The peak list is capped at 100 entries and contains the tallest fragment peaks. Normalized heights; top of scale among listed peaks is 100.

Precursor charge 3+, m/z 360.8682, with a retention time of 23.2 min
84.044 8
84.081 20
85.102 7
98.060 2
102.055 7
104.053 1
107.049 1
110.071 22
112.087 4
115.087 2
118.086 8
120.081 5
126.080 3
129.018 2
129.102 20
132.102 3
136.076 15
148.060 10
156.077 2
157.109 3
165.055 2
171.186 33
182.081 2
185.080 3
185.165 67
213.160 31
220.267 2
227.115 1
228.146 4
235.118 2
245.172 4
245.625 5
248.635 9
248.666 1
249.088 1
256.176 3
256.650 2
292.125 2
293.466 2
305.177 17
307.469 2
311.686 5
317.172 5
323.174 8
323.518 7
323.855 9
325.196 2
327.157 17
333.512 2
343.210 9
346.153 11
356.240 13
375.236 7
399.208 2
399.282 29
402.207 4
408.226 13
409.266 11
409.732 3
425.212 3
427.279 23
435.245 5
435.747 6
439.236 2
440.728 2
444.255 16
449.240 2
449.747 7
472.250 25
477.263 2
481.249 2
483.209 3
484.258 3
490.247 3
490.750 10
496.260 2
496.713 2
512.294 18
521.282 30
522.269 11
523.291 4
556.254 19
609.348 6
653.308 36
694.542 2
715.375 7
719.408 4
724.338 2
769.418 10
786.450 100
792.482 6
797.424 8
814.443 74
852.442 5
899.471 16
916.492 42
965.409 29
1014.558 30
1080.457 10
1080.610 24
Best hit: RVSEPHRSI
Probability correct: 90%
Formula: C45H77N17O14
Matched intensity: 14%
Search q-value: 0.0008
Protein match: Rho GTPase-activating protein 17 (ARHGAP17, Q68EM7)
Organism: Homo sapiens
What each peak is: 84.044 -> immonium E-H2O; 102.055 -> immonium E; 110.071 -> immonium H; 112.087 -> immonium R-NH3; 120.081 -> b2-NH3²⁺; 132.102 -> y1; 256.176 -> b2; 256.650 -> y4²⁺; 305.177 -> y5²⁺; 325.196 -> b3-H2O; 343.210 -> b3; 375.236 -> y3; 444.255 -> a4; 472.250 -> b4; 512.294 -> y4; 609.348 -> y5

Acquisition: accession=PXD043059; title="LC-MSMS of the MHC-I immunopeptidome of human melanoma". The sample was sourced from Homo sapiens. Sample conditions: extract: MHC class I immunoprecipitated peptides. Which protease was used? None; the peptides were measured undigested. The peptides were measured on orbitrap.